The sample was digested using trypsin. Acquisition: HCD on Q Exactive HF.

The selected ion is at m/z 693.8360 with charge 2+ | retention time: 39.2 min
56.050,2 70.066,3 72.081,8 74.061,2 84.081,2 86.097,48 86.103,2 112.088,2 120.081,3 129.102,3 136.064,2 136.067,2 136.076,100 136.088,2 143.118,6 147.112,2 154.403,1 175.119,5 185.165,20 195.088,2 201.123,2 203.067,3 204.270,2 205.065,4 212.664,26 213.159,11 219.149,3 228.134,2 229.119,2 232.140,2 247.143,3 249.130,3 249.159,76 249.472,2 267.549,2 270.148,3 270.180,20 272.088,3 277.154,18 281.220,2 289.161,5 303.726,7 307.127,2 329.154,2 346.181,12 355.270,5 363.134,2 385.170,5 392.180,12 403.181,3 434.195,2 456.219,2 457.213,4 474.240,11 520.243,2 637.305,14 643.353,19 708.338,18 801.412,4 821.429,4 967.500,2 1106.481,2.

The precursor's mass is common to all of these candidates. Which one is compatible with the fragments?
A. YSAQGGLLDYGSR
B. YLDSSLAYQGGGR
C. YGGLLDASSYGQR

B

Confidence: firm, 99%
Peak labels:
175.119,y1+
232.140,y2+
289.161,y3+
346.181,y4+
474.240,y5+
637.305,y6+
708.338,y7+
821.429,y8+
277.154,b2+
392.180,b3+
329.154,y4-NH3+
457.213,y5-NH3+
249.159,a2+
201.123,int SL
203.067,int DS
229.119,int LD
403.181,int LDSS
86.097,L/I immonium
112.088,R-NH3 immonium
136.076,Y immonium